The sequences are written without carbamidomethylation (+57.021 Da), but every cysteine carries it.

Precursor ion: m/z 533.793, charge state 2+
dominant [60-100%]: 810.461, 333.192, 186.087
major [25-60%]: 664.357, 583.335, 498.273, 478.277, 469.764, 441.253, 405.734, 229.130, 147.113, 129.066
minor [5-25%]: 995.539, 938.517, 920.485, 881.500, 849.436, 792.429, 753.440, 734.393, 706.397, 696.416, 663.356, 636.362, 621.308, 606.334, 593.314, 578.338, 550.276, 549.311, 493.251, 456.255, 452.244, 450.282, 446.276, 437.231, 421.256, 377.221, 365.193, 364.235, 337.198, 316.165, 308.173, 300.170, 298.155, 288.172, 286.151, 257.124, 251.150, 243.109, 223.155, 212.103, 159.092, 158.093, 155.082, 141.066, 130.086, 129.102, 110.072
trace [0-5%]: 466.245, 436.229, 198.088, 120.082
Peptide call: AGGAGGLHLWK (prob. 99%)
Intensity explained: 76%; Protein's organism: Homo sapiens; Neutral mass: 1065.571 Da; Order taken from the database: none
Peak labels:
* 810.46 = y7
* 186.09 = b3
* 333.19 = y2
* 129.07 = b2
* 469.76 = y9(2+)
* 147.11 = y1
* 229.13 = a4
* 405.73 = y7(2+)
* 441.25 = y8(2+)
* 583.34 = y4
* 498.27 = y10(2+)
* 753.44 = y6
* 446.28 = y3
* 130.09 = y1-NH3
* 110.07 = imm. H
* 938.52 = y9
* 365.19 = GGLH internal
* 621.31 = b8
* 251.15 = LH internal
* 881.50 = y8
* 734.39 = b9
* 129.10 = y1-H2O
* 995.54 = y10
* 257.12 = b4
* 316.17 = y2-NH3
* 421.26 = GLHL internal
* 706.40 = a9
* 593.31 = a8
* 308.17 = GLH internal
* 159.09 = imm. W
* 696.42 = y5
* 437.23 = HLW internal
* 223.16 = LH-CO internal
* 243.11 = GGAG internal
* 377.22 = y6(2+)
* 158.09 = a3
* 300.17 = LW internal
* 364.24 = LHL internal

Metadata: In terms of species, the sample is from Homo sapiens. The experiment used HCD for fragmentation.